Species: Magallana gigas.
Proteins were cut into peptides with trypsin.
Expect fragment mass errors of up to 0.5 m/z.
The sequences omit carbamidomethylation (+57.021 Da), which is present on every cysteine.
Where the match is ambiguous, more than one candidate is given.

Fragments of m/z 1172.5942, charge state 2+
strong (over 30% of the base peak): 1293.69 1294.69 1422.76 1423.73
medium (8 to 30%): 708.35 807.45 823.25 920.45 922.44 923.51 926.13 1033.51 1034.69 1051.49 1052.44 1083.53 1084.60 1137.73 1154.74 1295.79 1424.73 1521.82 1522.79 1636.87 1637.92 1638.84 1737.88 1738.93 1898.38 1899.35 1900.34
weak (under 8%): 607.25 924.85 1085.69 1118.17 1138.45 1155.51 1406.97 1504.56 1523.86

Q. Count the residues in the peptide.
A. Length: 20 residues.

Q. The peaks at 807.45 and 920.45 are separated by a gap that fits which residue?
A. The gap equals 113.00 and corresponds to leucine or isoleucine (L/I), which has a residue mass of 113.08.

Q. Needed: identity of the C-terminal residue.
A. K, lysine.

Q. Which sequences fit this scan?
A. LYAVCTDVEPIYIVTELMSK (prob. 0.99)

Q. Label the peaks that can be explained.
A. y11 = 1293.69, y12 = 1422.76, y11 M+1 = 1294.69, y12 M+1 = 1423.73, b9 = 1051.49, b12 = 1424.73, y15 or b15 = 1737.88, y13 = 1521.82, y14 or b14 = 1636.87, y13 M+1 = 1522.79, b6 or y6 = 708.35, b7 = 823.25, b8 = 922.44, y9 = 1083.53, y8 = 920.45, b9 M+1 = 1052.44, y7 = 807.45, b9-H2O = 1033.51, y9 M+1 = 1084.60, b8 M+1 = 923.51

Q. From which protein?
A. Tyrosine-protein kinase (A0A8W8L0R2), residues 309 to 328 (not unique: other genes encoding it, 3).

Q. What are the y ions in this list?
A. y7, y8, y9, y11, y12 and y13.